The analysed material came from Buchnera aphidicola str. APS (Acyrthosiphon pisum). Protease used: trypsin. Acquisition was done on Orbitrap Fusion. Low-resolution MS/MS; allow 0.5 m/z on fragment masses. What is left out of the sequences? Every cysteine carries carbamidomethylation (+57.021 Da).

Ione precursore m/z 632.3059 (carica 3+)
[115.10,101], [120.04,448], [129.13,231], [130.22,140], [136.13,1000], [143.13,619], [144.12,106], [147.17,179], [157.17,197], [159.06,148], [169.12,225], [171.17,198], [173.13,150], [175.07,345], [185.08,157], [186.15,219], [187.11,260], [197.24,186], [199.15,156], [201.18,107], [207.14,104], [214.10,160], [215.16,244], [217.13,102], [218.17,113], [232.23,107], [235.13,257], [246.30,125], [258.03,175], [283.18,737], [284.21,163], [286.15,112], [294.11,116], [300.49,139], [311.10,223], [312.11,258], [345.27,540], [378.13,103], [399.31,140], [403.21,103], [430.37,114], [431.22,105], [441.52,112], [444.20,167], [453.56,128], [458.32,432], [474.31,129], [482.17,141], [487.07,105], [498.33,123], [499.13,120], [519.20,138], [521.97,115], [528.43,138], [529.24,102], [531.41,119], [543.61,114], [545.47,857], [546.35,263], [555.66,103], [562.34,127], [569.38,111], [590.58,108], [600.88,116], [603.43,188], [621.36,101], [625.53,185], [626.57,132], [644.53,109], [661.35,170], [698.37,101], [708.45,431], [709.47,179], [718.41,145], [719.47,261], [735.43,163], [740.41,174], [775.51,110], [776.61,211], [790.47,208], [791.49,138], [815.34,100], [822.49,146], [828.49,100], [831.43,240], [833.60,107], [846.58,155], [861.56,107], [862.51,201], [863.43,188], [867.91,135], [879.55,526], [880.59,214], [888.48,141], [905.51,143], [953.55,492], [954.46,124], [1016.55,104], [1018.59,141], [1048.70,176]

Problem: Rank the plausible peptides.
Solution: {"GLSSHSFDGQGNYSLGIR": "very high"}

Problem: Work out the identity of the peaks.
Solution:
ion	m/z
y1	175.07
y4	458.32
y5	545.47
y6	708.45
y7	822.49
y8	879.55
y11++	590.58
b2	171.17
b6	569.38
b8	831.43
b9	888.48
b10	1016.55
b14++	719.47
y1-H2O	157.17
y8-NH3	862.51
a2	143.13
y3 or b4	345.27
b7-H2O or y13-H2O++	698.37
imm F	120.04
imm Y	136.13
y5 13C	546.35
y6 13C	709.47
y8 13C	880.59